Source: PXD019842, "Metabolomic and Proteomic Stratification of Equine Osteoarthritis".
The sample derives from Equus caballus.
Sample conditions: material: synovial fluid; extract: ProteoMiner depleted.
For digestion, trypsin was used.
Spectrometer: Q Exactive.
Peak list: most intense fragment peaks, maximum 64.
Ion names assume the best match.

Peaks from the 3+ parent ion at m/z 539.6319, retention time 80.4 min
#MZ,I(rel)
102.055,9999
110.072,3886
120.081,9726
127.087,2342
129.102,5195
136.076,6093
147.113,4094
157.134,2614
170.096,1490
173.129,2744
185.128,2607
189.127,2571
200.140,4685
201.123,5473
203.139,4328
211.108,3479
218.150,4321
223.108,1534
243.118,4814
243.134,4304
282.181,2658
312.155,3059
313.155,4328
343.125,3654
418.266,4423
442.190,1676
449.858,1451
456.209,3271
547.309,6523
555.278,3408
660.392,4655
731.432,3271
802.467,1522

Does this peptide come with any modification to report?
No, none to report.

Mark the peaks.
147.113 = y1 +K; 218.150 = y2 +A; 418.266 = y4 +SL; 547.309 = y5 +E; 660.392 = y6 +L; 731.432 = y7 +A; 802.467 = y8 +A; 201.123 = b2 +LS; 129.102 = y1-H2O; 200.140 = y2-H2O; 456.209 = b5-H2O; 555.278 = b6-H2O; 173.129 = a2; 102.055 = immonium E

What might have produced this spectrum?
LSDASVLEAALESLAK
Confidence: high